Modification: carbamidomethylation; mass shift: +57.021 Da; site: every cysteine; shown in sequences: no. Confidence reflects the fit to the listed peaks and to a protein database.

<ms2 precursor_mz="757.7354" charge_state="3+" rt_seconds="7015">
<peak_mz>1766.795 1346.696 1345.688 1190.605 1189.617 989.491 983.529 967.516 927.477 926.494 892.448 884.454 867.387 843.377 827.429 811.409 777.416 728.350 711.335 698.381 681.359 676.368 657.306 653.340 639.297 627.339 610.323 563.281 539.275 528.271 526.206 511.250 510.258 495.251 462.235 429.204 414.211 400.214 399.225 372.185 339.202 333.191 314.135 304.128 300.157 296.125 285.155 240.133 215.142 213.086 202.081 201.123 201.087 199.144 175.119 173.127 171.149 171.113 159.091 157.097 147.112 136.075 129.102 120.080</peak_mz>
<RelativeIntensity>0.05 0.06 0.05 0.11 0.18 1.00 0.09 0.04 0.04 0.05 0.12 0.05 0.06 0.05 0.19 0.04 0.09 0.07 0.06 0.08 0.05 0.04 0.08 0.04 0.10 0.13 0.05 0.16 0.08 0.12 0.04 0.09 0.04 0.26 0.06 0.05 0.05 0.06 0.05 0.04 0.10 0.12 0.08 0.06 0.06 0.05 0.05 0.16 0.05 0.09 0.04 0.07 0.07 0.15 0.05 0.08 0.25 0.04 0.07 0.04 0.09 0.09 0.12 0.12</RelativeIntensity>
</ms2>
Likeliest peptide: VVNSAGVAEVGVTVPDTITEWK (99%)
PTMs: none | Molecular formula: C101H163N25O34 | Calculated mass: 2270.1794 Da | Explained intensity: 75% | Bond coverage: 17 of 21
Fragment assignments: 129.102 (y1-H2O), 147.112 (y1), 157.097 (internal-GV), 159.091 (W immonium), 171.113 (internal-VA), 171.149 (a2), 173.127 (internal-VT-CO), 199.144 (b2), 201.087 (internal-AE), 201.123 (internal-VT), 202.081 (internal-NS), 213.086 (internal-PD), 296.125 (internal-PDT-H2O), 300.157 (internal-VAE), 314.135 (internal-PDT), 333.191 (y2), 372.185 (internal-VNSA), 399.225 (internal-VAEV), 400.214 (b4), 462.235 (y3), 495.251 (y8++), 510.258 (b6-H2O), 511.250 (b6-NH3), 528.271 (b6), 563.281 (y4), 610.323 (b7-NH3), 627.339 (b7), 657.306 (internal-PDTITE), 676.368 (y5), 681.359 (b8-NH3), 698.381 (b8), 777.416 (y6), 827.429 (b9), 892.448 (y7), 926.494 (b10), 927.477 (y18-H2O++), 983.529 (b11), 989.491 (y8), 1189.617 (y10), 1345.688 (y12), 1346.696 (y12 isotope)

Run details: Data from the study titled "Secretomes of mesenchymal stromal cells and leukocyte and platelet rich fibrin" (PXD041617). The material is from Homo sapiens. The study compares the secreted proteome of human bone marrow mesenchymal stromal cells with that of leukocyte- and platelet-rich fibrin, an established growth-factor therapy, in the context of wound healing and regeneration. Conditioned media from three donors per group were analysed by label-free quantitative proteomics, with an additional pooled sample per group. Recorded for this sample: material: L-PRF conditioned medium; extract: conditioned medium, 3 kDa ultrafiltration. The peptides result from digestion with trypsin. Fragment spectra were generated by HCD and measured on LTQ Orbitrap Elite.